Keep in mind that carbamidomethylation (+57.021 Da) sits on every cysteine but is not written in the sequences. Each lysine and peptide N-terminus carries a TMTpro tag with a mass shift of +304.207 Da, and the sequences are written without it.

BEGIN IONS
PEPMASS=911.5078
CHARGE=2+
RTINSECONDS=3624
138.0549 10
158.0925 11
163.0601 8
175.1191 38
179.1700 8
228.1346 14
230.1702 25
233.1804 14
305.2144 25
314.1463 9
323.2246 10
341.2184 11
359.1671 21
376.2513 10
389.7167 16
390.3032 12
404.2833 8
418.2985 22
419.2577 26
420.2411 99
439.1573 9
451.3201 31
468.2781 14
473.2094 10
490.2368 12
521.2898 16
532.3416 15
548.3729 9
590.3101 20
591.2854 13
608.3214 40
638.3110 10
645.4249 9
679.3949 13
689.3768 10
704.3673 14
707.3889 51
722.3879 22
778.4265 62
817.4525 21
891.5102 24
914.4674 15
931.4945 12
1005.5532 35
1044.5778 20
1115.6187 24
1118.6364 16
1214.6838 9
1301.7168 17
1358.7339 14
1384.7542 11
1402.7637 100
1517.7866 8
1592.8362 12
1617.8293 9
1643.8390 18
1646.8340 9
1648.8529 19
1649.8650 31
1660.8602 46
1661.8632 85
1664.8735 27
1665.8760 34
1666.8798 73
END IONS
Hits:
#1 DTSVALNLITNNSR, probability 99%
Molecular formula: C70[13C]7H133N21[15N]2O27; Calculated monoisotopic mass: 1820.9917 Da; Cleavages seen: 11 of 13; Order not fixed by the main ion series: N11-S13
Interpreted peaks: 158.0925 -> y1-NH3, 175.1191 -> y1, 228.1346 -> LN internal, 305.2144 -> cleaved tag, 341.2184 -> LNL internal, 359.1671 -> y3-NH3, 420.2411 -> b1, 473.2094 -> y4-NH3, 490.2368 -> y4, 521.2898 -> b2, 590.3101 -> b3-H2O, 591.2854 -> y5, 608.3214 -> b3, 679.3949 -> a4, 689.3768 -> b4-H2O, 704.3673 -> y6, 707.3889 -> b4, 778.4265 -> b5, 817.4525 -> y7, 891.5102 -> b6, 914.4674 -> y8-NH3, 931.4945 -> y8, 1005.5532 -> b7, 1044.5778 -> y9, 1115.6187 -> y10, 1118.6364 -> b8, 1214.6838 -> y11, 1301.7168 -> y12, 1384.7542 -> y13-H2O, 1402.7637 -> y13

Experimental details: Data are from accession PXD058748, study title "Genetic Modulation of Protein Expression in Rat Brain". Derived from Rattus norvegicus. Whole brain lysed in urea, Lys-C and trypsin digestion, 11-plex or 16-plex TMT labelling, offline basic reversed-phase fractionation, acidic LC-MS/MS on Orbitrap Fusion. Digestion was done with trypsin. Spectra from Orbitrap Fusion, fragmentation method HCD.